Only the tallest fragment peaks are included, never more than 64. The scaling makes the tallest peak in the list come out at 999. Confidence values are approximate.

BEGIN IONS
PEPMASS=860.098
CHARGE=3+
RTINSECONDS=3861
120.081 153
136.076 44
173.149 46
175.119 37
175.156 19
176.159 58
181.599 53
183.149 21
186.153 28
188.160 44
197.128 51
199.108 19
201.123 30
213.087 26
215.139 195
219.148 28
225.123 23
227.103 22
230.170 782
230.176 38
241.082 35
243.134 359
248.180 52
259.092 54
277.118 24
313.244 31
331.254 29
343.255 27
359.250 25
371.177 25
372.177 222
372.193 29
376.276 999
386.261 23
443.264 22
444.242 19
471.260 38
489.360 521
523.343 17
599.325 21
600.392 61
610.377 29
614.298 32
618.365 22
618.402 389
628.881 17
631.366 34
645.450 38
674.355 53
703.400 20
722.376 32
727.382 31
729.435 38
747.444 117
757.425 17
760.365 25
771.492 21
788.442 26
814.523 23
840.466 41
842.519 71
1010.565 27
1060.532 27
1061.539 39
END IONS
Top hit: [TMT6plex]-GPDDLLLGMFYDTDDASFK[TMT6plex]
Probability: 90%
Modifications: a TMT 6/10/11-plex tag on the N-terminus and a TMT 6/10/11-plex tag on K19
Monoisotopic mass: 2577.2715 Da
Explained intensity: 39%
Cleavages seen: 7 of 18
Protein match: CD302 antigen (Cd302, Q5FVR3)
Organism: Rattus norvegicus
Measured neutral mass: 2577.272 Da
Labelled peaks: 120.081 [Imm-F]; 136.076 [Imm-Y]; 230.170 [cleaved tag]; 359.250 [y1-NH3]; 376.276 [y1]; 523.343 [y2]; 610.377 [y3]; 614.298 [b4]; 727.382 [b5]; 840.466 [b6]; 1010.565 [b8]

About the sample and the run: The material is from Rattus norvegicus. The sample: material: whole brain. The proteins underwent trypsin digestion. Spectra were acquired by HCD fragmentation; the instrument was Orbitrap Fusion.